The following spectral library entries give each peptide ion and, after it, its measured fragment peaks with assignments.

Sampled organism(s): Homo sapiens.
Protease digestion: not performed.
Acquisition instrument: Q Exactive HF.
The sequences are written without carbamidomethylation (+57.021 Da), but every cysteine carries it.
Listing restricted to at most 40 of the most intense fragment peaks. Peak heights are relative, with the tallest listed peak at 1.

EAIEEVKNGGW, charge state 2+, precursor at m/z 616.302
Mz = 86.097; I = 1.00; annotation = immonium L/I
Mz = 102.056; I = 0.09; annotation = a1
Mz = 120.081; I = 0.31
Mz = 129.103; I = 0.23
Mz = 130.729; I = 0.30
Mz = 130.742; I = 0.21
Mz = 130.753; I = 0.76
Mz = 130.774; I = 0.12
Mz = 136.076; I = 0.36
Mz = 165.055; I = 0.21
Mz = 173.092; I = 0.15; annotation = a2
Mz = 182.081; I = 0.54
Mz = 188.071; I = 0.15
Mz = 201.088; I = 0.32; annotation = b2
Mz = 201.124; I = 0.11
Mz = 205.098; I = 0.11; annotation = y1
Mz = 210.278; I = 0.11
Mz = 215.139; I = 0.17
Mz = 243.134; I = 0.13
Mz = 268.166; I = 0.11
Mz = 283.129; I = 0.15
Mz = 286.140; I = 0.51
Mz = 328.187; I = 0.09
Mz = 342.239; I = 0.14
Mz = 383.193; I = 0.13
Mz = 425.202; I = 0.09; annotation = b4-H2O
Mz = 464.251; I = 0.12
Mz = 482.261; I = 0.12
Mz = 523.011; I = 0.22
Mz = 561.277; I = 0.37; annotation = y5
Mz = 660.346; I = 0.16; annotation = y6
Mz = 671.322; I = 0.09; annotation = b6
Mz = 789.385; I = 0.26; annotation = y7
Mz = 825.347; I = 0.38
Mz = 836.324; I = 0.10
Mz = 918.431; I = 0.20; annotation = y8
Mz = 938.430; I = 0.35
Mz = 945.446; I = 0.11
Mz = 997.951; I = 0.09
Mz = 1063.874; I = 0.11
Conf.: 99%